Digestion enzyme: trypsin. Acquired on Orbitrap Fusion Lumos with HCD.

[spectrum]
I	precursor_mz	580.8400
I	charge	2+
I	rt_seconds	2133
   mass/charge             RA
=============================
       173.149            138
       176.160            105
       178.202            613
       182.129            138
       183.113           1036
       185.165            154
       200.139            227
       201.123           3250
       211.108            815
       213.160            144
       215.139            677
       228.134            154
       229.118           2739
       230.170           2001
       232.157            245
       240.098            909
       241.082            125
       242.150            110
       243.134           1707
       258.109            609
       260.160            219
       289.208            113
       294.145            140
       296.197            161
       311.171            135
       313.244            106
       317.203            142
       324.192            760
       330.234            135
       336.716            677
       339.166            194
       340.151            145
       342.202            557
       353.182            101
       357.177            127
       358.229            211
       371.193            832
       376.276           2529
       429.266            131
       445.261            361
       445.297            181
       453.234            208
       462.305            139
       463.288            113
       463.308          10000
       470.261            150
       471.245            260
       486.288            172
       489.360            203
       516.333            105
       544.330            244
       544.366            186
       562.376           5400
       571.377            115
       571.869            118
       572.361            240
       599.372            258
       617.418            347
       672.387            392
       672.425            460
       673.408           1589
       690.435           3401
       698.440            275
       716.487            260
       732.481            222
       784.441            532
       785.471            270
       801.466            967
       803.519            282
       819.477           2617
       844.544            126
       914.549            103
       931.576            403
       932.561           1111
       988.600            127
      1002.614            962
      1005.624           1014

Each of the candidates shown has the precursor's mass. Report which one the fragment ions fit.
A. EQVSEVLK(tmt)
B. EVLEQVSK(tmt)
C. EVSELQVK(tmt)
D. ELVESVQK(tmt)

The answer is B. How many b and y ions does each candidate match? 4 for A, 9 for B, 4 for C and 6 for D.

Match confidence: firm, 99%
Peak labels:
y2: 463.308
y3: 562.376
y4: 690.435
a2: 201.123
b2: 229.118
y5: 819.477
y1: 376.276
intact tag: 230.170
int(LE): 243.134
y4-NH3: 673.408
y6: 932.561
y5-H2O: 801.466
int(EQ-H2O): 240.098
int(LEQ): 371.193
b2-H2O: 211.108
b3-H2O: 324.192
int(LE-CO): 215.139
y4-H2O 2+: 336.716
int(EQ): 258.109
b3: 342.202
y4-H2O: 672.425
b4: 471.245
int(QV-CO): 200.139
b4-H2O: 453.234
int(EQV-H2O): 339.166
y3-H2O: 544.366
y2-H2O: 445.297
int(QV): 228.134
int(VL-CO): 185.165
int(VLEQ): 470.261
int(VL): 213.160
int(EQV): 357.177
y6-H2O: 914.549
int(LEQ-H2O): 353.182